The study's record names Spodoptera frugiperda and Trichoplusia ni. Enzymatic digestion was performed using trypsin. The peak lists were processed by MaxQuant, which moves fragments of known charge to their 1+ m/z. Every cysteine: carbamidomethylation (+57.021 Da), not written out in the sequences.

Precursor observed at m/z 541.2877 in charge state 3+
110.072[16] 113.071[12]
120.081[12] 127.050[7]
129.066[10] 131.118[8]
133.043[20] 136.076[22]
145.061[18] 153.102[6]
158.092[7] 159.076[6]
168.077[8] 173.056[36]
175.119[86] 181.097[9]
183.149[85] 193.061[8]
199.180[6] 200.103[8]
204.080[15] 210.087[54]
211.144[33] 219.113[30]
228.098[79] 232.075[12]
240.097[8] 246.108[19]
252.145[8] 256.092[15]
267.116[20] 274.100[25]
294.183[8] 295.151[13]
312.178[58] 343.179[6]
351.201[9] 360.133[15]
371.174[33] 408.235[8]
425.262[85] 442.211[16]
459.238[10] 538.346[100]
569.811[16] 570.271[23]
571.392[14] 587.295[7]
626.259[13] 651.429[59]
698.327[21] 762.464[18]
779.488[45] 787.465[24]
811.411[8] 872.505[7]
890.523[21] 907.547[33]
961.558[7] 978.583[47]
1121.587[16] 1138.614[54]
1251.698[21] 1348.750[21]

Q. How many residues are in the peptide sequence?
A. Residue count: 14.

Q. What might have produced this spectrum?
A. DGTPLCAQQLLLHR
ID confidence: very strong, 99%

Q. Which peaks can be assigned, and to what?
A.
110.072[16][Imm-H] 113.071[12][unassigned]
120.081[12][unassigned] 127.050[7][unassigned]
129.066[10][unassigned] 131.118[8][unassigned]
133.043[20][Imm-C(cam)] 136.076[22][unassigned]
145.061[18][a2] 153.102[6][unassigned]
158.092[7][y1-NH3] 159.076[6][internal GT]
168.077[8][unassigned] 173.056[36][b2]
175.119[86][y1] 181.097[9][unassigned]
183.149[85][internal PL-CO] 193.061[8][unassigned]
199.180[6][unassigned] 200.103[8][internal AQ]
204.080[15][internal CA-CO] 210.087[54][unassigned]
211.144[33][internal PL] 219.113[30][unassigned]
228.098[79][unassigned] 232.075[12][internal CA]
240.097[8][unassigned] 246.108[19][a3]
252.145[8][unassigned] 256.092[15][b3-H2O]
267.116[20][unassigned] 274.100[25][b3]
294.183[8][unassigned] 295.151[13][y2-NH3]
312.178[58][y2] 343.179[6][unassigned]
351.201[9][unassigned] 360.133[15][internal CAQ]
371.174[33][internal PLC] 408.235[8][y3-NH3]
425.262[85][y3] 442.211[16][internal PLCA]
459.238[10][unassigned] 538.346[100][y4]
569.811[16][y9^2+] 570.271[23][internal PLCAQ]
571.392[14][unassigned] 587.295[7][unassigned]
626.259[13][b6-H2O] 651.429[59][y5]
698.327[21][internal PLCAQQ] 762.464[18][y6-NH3]
779.488[45][y6] 787.465[24][unassigned]
811.411[8][unassigned] 872.505[7][unassigned]
890.523[21][y7-NH3] 907.547[33][y7]
961.558[7][y8-NH3] 978.583[47][y8]
1121.587[16][y9-NH3] 1138.614[54][y9]
1251.698[21][y10] 1348.750[21][y11]

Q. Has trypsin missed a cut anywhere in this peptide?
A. No missed cleavages.

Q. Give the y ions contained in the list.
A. y1, y2, y3, y4, y5, y6, y7, y8, y9, y10 and y11.

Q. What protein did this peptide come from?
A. Insulin-degrading enzyme (LOC118278737, A0A9R0E5S9, Spodoptera frugiperda), residues 741 to 754; it is shared, with other genes numbering 1.